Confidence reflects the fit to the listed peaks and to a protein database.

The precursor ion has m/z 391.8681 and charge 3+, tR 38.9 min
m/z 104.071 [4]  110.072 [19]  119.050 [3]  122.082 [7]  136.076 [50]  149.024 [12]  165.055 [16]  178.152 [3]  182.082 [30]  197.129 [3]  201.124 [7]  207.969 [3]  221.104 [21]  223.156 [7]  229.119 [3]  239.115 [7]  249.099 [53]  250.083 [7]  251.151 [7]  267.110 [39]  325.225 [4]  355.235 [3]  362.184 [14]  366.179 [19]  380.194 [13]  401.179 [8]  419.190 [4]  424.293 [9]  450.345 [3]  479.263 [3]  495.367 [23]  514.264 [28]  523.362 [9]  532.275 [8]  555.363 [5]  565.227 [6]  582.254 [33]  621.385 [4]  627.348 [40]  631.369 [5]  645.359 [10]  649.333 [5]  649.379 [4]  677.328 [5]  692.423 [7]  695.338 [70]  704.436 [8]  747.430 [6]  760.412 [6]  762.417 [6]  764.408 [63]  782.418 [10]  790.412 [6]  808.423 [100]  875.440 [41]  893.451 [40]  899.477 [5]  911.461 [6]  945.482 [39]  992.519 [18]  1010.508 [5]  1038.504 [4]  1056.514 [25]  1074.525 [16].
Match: VEHIIREDY (near certain, 99%)
Modified residues: none
Chemical formula: C52H80N14O17
Calculated monoisotopic mass: 1172.5826 Da
Precursor mass error: -0.1 ppm
Intensity explained: 60%
Cleavages seen: 6 of 8
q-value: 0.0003
Organism: Homo sapiens
Neutral mass: 1172.582 Da
Residues the ladder does not order: R6-D8
Annotation: 182.08 y1+; 582.25 y4+; 695.34 y5+; 808.42 y6+; 945.48 y7+; 1074.53 y8+; 229.12 b2+; 366.18 b3+; 479.26 b4+; 992.52 b8+; 565.23 y4-NH3+; 677.33 y5-H2O+; 790.41 y6-H2O+; 1056.51 y8-H2O+; 201.12 a2+; 223.16 internal HI-CO; 239.12 internal EH-CO; 249.10 internal EH-H2O; 251.15 internal HI; 267.11 internal EH; 362.18 internal EHI-H2O; 380.19 internal EHI; 401.18 internal RED; 514.26 internal IRED; 110.07 imm. H; 136.08 imm. Y

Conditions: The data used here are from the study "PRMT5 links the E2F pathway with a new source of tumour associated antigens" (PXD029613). Source organism: Homo sapiens. Sample details: strain: HCT116; material: colon cancer cells. Protease digestion: not performed. The experiment used Orbitrap Fusion Lumos as its mass spectrometer.